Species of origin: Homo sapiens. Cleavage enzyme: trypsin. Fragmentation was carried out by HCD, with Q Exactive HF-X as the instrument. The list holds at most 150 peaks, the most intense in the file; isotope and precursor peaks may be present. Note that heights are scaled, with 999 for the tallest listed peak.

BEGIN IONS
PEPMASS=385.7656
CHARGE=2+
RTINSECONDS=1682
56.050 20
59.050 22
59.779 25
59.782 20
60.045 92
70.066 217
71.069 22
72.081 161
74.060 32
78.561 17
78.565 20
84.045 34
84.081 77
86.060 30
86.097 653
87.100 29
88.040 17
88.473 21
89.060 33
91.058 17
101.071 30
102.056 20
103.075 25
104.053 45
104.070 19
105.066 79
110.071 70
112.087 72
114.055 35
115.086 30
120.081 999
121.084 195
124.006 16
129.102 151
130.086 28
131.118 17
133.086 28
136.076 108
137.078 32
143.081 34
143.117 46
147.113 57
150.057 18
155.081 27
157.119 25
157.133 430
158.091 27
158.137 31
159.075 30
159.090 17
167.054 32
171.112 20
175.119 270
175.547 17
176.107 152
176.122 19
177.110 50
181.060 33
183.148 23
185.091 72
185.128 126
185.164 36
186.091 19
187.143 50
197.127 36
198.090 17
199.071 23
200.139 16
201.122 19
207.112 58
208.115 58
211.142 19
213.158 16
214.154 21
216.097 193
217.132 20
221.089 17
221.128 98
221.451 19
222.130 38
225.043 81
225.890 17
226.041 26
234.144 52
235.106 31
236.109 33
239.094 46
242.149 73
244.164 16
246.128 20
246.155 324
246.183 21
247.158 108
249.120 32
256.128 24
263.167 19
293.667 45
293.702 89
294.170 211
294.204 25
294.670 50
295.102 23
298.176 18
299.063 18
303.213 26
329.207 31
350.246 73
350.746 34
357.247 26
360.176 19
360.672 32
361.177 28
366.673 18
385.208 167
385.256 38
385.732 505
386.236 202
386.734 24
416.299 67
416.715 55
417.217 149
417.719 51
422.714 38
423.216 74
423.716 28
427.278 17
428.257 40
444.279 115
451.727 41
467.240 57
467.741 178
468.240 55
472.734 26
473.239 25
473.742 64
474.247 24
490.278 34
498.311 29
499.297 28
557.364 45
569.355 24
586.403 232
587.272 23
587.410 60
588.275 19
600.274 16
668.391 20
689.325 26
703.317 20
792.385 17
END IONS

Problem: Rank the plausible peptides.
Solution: ALGILKR, very likely / AIGLRIK, long shot
The fragments do not clearly separate these candidates.

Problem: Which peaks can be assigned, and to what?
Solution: 84.081 = imm K-NH3 | 86.097 = imm L/I | 87.100 = imm L/I M+1 | 112.087 = imm R-NH3 | 157.133 = a2 | 158.091 = y1-NH3 | 158.137 = a2 M+1 | 175.119 = y1 | 176.122 = y1 M+1 | 185.128 = b2 | 214.154 = a3 | 242.149 = b3 | 293.702 = y5++ | 294.204 = y5++ M+1 | 303.213 = y2 | 350.246 = y6++ | 350.746 = y6++ M+1 | 416.299 = y3 | 586.403 = y5 | 587.410 = y5 M+1

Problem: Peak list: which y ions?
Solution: y1, y2, y3, y5 and y6.